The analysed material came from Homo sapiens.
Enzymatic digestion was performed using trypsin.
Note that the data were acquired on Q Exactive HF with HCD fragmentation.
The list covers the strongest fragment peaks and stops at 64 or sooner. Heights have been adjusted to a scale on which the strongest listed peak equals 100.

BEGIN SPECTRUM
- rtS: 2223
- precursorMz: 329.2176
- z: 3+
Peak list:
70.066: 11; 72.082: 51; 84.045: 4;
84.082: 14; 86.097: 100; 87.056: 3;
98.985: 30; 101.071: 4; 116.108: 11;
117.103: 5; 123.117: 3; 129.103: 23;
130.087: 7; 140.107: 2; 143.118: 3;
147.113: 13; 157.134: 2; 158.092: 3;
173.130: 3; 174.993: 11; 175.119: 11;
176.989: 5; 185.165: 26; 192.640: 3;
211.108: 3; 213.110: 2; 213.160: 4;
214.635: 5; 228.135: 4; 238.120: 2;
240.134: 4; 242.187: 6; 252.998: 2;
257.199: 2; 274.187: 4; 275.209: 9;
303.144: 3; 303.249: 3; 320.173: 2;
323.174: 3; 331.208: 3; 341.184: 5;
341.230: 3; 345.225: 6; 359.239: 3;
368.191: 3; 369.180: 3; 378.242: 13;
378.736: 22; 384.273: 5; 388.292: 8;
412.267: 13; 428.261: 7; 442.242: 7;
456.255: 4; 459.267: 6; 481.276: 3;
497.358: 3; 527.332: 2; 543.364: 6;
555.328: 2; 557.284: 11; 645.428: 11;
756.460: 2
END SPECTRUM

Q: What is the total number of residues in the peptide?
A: The peptide is 9 residues long.

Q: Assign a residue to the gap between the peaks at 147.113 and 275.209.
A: With a residue mass of 128.095, lysine (K) matches the gap of 128.096.

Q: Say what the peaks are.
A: 147.113 [y1], 275.209 [y2], 388.292 [y3], 645.428 [y6], 213.160 [b2], 129.103 [y1-H2O], 130.087 [y1-NH3], 257.199 [y2-H2O], 756.460 [y7-NH3], 378.242 [y7-H2O²⁺], 378.736 [y7-NH3²⁺], 185.165 [a2], 228.135 [int(VQ)], 242.187 [int(LK)], 72.082 [immonium V], 84.045 [immonium Q-NH3], 84.082 [immonium K-NH3], 86.097 [immonium L/I], 101.071 [immonium Q]

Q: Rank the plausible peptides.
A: LVQGSILKK (99%)